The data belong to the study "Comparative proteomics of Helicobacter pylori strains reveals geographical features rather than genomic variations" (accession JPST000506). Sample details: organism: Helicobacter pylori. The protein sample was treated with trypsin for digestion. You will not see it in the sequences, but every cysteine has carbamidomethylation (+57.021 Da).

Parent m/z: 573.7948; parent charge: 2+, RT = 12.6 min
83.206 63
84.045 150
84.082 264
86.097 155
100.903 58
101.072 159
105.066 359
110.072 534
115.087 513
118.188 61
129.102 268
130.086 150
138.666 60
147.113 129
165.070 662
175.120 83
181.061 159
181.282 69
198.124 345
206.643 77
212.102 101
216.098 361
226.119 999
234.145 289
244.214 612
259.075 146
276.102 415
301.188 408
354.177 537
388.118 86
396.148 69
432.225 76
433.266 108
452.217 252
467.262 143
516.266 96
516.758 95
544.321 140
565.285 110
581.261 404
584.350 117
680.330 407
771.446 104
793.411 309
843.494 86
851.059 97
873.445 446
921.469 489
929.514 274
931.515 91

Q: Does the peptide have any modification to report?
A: None to report.

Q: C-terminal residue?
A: Lysine, symbol K.

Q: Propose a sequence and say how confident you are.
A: PQQIVESMSK
Confidence: 0.99

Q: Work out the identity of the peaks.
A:
84.045 Imm-E-H2O
84.082 Imm-K-NH3
86.097 Imm-L/I
101.072 Imm-Q
129.102 y1-H2O
130.086 y1-NH3
147.113 y1
198.124 a2
226.119 b2
234.145 y2
354.177 b3
452.217 y4
467.262 b4
516.266 y9-H2O(2+)
516.758 y9-NH3(2+)
565.285 parent-NH3(2+)
581.261 y5
680.330 y6
793.411 y7
921.469 y8

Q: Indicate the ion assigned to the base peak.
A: m/z 226.119 is b2: the first 2 residues (PQ), charge 1+.

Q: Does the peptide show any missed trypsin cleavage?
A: No missed cleavages.

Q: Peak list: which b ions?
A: b2, b3 and b4.